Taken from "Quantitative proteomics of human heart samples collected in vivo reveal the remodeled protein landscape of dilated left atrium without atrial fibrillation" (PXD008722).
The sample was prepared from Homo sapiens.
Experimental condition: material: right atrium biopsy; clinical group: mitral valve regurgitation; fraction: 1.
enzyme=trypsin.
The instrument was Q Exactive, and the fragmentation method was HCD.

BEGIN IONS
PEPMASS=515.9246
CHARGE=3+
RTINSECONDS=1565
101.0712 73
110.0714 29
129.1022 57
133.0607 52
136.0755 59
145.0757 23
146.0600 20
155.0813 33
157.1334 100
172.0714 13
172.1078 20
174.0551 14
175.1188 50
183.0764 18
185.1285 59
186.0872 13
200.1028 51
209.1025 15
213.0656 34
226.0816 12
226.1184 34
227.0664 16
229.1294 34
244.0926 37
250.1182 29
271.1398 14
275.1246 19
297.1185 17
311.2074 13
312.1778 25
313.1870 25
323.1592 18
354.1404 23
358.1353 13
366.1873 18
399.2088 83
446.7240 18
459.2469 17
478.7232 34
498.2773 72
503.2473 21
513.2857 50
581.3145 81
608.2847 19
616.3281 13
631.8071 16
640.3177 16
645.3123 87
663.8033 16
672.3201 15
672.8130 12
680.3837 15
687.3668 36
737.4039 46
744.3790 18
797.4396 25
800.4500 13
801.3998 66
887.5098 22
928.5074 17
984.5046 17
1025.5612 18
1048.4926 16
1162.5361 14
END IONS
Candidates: {"LAQANGW(+3.99)GVM(+15.99)VSHR": "probable"}
Formula: C65H104N22O20S | Calculated mass: 1544.7518 Da | Error: +0.1 ppm | Explained intensity: 48% | Cleavages seen: 10 of 13 | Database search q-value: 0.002 | Organism: Homo sapiens
Matched peaks: 101.07 immonium Q; 110.07 immonium H; 157.13 a2; 175.12 y1; 185.13 b2; 271.14 internal AQA; 312.18 y2; 313.19 b3; 323.16 y5^2+; 399.21 y3; 498.28 y4; 581.31 y5-CH4SO; 608.28 y11-H2O^2+; 645.31 y5; 672.32 y12-H2O^2+; 672.81 y12-NH3^2+; 680.38 y6-CH4SO; 737.40 y7-CH4SO; 744.38 y6; 801.40 y7; 984.50 y9-CH4SO; 1048.49 b10; 1162.54 y10